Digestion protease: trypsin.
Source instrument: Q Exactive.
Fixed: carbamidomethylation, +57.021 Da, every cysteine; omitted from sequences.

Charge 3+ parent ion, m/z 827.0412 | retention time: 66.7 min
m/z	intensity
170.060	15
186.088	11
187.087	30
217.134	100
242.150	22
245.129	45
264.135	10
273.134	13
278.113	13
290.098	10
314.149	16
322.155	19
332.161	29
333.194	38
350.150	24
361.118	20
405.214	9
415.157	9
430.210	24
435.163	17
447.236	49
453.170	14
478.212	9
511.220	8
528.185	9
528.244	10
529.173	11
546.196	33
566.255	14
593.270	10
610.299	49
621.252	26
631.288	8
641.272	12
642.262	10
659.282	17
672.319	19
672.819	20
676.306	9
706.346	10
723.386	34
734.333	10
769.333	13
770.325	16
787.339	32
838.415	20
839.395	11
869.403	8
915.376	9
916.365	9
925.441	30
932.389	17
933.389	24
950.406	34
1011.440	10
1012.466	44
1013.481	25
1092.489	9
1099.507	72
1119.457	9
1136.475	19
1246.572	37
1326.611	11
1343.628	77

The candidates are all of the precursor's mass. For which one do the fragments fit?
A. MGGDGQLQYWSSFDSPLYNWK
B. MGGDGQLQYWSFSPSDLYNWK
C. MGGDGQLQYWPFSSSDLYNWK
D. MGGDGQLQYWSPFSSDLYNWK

C (MGGDGQLQYWPFSSSDLYNWK). The b and y ions that match come to 12 for A, 14 for B, 17 for C and 15 for D.

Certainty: 0.99
Peak identities: 186.088 int(GQ), 217.134 int(PF-CO), 242.150 int(QL), 245.129 int(PF), 278.113 int(YN), 290.098 int(SSD), 314.149 int(PFS-H2O), 322.155 int(YW-CO), 332.161 int(PFS), 333.194 y2, 350.150 int(YW), 361.118 b4, 405.214 int(LQY), 430.210 y3-NH3, 447.236 y3, 478.212 int(QYW), 528.185 b6-H2O, 529.173 b6-NH3, 546.196 b6, 593.270 y4-NH3, 610.299 y4, 621.252 int(PFSSSD), 631.288 a7, 641.272 b7-H2O, 642.262 b7-NH3, 659.282 b7, 672.319 y11 2+, 672.819 y11 2+ iso1, 723.386 y5, 769.333 b8-H2O, 770.325 b8-NH3, 787.339 b8, 838.415 y6, 925.441 y7, 932.389 b9-H2O, 933.389 b9-NH3, 950.406 b9, 1012.466 y8, 1099.507 y9, 1119.457 b10-NH3, 1136.475 b10, 1246.572 y10, 1326.611 y11-NH3, 1343.628 y11